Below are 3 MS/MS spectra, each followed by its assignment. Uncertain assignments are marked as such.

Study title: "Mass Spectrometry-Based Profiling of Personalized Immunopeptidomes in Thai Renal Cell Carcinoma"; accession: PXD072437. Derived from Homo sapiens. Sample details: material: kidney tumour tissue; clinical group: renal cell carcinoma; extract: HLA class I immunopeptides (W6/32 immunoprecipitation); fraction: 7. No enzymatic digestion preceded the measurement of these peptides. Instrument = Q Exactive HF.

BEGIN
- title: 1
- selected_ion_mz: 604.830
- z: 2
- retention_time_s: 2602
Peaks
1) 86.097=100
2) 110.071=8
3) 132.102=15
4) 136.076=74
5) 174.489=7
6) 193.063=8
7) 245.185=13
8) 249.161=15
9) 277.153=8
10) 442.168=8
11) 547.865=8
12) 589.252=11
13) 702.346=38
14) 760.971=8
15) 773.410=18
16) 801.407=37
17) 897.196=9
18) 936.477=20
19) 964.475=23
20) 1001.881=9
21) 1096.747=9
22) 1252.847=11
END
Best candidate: RESDTIVYLL - 99%
Theoretical neutral mass: 1207.6449 Da | Matched intensity: 82% | Measured neutral mass: 1207.645 Da
Marked peaks: Imm-L/I at 86.097, y1 at 132.102, Imm-Y at 136.076, y2 at 245.185, internal-YL-28 at 249.161, internal-YL at 277.153, b5 at 589.252, b6 at 702.346, a7 at 773.410, b7 at 801.407, a8 at 936.477, b8 at 964.475

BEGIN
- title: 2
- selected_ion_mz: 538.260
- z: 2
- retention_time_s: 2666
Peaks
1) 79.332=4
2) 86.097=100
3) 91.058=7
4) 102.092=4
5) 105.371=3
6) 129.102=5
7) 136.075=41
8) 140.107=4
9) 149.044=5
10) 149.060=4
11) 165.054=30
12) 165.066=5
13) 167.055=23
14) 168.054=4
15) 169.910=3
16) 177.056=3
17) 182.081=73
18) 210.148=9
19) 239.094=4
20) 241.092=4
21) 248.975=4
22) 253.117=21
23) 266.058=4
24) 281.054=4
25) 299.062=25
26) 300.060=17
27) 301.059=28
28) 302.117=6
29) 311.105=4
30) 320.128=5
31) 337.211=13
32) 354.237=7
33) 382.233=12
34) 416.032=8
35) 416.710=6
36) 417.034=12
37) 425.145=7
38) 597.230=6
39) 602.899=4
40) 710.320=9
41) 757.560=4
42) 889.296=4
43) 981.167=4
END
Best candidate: ATM[+15.9949]YNLLAY - 99%
Theoretical neutral mass: 1074.5056 Da | Matched intensity: 49% | Measured neutral mass: 1074.505 Da
Marked peaks: Imm-L/I at 86.097, Imm-Y at 136.075, y1 at 182.081, y2 at 253.117, b3-18 at 302.117, internal-M[+15.9949]Y at 311.105, b3 at 320.128, internal-M[+15.9949]YN at 425.145, b5 at 597.230, b6 at 710.320

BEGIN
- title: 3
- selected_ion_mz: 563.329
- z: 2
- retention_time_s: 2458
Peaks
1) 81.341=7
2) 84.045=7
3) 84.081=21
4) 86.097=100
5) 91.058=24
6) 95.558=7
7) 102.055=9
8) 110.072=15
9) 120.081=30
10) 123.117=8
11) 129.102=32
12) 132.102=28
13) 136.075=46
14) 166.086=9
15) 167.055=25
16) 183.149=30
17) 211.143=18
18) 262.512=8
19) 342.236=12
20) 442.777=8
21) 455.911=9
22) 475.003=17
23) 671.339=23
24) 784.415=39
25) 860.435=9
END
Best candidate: KENGELLPIL - 80%
Measured neutral mass: 1124.643 Da
Marked peaks: Imm-E-18 at 84.045, Imm-K-17 at 84.081, Imm-L/I at 86.097, Imm-E at 102.055, y1 at 132.102, y3 at 342.236, b6 at 671.339, b7 at 784.415